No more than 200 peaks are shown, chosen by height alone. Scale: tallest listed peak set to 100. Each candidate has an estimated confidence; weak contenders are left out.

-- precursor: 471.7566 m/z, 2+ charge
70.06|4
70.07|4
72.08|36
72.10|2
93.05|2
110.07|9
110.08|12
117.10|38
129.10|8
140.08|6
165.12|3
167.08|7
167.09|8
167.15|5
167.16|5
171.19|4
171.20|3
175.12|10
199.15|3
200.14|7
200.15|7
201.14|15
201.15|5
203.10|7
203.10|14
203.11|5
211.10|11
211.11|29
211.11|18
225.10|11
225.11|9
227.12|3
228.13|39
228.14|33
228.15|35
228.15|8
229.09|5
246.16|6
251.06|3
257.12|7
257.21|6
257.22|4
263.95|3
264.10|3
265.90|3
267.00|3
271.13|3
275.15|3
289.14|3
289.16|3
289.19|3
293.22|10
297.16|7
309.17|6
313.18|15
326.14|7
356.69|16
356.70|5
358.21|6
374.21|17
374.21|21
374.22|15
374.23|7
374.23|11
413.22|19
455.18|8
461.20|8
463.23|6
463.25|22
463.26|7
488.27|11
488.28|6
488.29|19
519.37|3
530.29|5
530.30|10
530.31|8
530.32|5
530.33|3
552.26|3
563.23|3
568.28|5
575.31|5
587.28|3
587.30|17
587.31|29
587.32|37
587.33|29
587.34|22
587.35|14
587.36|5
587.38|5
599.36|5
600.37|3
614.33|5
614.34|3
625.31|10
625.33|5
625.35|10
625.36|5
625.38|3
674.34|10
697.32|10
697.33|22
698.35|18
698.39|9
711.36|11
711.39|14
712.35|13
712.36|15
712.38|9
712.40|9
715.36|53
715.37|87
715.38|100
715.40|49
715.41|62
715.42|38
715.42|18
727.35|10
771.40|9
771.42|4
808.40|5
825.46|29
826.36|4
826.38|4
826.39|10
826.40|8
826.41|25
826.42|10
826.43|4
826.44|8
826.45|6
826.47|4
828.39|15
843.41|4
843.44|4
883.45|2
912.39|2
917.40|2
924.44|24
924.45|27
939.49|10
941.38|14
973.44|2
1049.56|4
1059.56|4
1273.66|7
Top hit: VQQGGVGAAR
How sure: almost certain
Mods: none | Bonds covered: 7 of 9 | Measured neutral mass: 941.499 Da | Order taken from the database: G5-V6, G7-A8
Fragment matches:
y1	175.12
y2	246.16
y4	374.21
y6	530.31
y7	587.33
y8	715.38
y9	843.44
b2	228.14
b4	413.22
y2-H2O	228.15
y8-NH3	698.35
y9-NH3	826.41
b2-NH3	211.11
a2	200.14
p-NH3++	463.25
imm. V	72.08

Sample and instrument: In terms of species, the sample is from Streptomyces globisporus. Experimental condition: material: mycelium; setting: rhizosphere isolate of wild medicinal plants; medium: ISP-4 broth; time: 3 days growth; extract: intracellular proteins, tryptic digest. Cleaved with trypsin. Mass spectrometer: TripleTOF 5600.